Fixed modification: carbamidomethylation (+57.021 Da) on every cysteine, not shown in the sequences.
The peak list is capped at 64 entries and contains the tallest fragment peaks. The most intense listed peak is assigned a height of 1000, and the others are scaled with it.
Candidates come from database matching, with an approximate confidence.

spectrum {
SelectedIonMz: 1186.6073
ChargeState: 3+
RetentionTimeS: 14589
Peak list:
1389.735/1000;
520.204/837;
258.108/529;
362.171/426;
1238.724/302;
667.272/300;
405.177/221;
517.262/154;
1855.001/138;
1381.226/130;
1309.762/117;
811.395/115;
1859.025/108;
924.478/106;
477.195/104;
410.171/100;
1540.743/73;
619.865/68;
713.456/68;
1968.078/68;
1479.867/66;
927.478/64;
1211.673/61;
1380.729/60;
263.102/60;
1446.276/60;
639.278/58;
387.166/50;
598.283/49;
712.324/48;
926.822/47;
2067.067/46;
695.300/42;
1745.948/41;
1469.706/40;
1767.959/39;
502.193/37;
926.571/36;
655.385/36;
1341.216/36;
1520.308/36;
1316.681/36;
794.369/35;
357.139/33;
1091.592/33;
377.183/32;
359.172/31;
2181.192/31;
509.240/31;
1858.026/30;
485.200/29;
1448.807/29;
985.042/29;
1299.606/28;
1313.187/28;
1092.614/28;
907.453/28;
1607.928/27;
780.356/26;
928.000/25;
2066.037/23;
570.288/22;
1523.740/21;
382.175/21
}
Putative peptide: [Carbamyl]-DVFDFIPGSDQLNVISCQGLAPSQGRPGLSLVK
Confidence in the match: 0.99
Molecular formula: C156H249N43O50S | Calculated monoisotopic mass: 3556.7984 Da | Precursor error: +0.5 ppm | Bonds covered: 17 of 32 | Protein: Collagen alpha-1(VI) chain (COL6A1, P12109) | Measured neutral mass: 3556.800 Da
Peak assignments:
* 713.46 = y7
* 926.57 = y9
* 1238.72 = y12
* 619.87 = y12++
* 1309.76 = y13
* 655.39 = y13++
* 1479.87 = y15
* 1607.93 = y16
* 1767.96 = y17
* 1855.00 = y18
* 928.00 = y18++
* 1968.08 = y19
* 2181.19 = y21
* 1211.67 = y23++
* 1341.22 = y26++
* 1389.74 = y27++
* 1446.28 = y28++
* 258.11 = b2
* 405.18 = b3
* 520.20 = b4
* 667.27 = b5
* 780.36 = b6
* 1380.73 = y27-H2O++
* 1381.23 = y27-NH3++
* 387.17 = b3-H2O
* 502.19 = b4-H2O
* 377.18 = a3
* 639.28 = a5
* 263.10 = int(FD)
* 357.14 = int(PGSD)
* 362.17 = int(VFD)
* 410.17 = int(FDF)
* 485.20 = int(PGSDQ)
* 509.24 = int(VFDF)
* 598.28 = int(PGSDQL)

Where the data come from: Taxonomy: Homo sapiens. Sample details: material: high-grade serous ovarian tumour tissue; clinical group: high-grade serous ovarian cancer. The digest was prepared with trypsin. Fragmentation | HCD.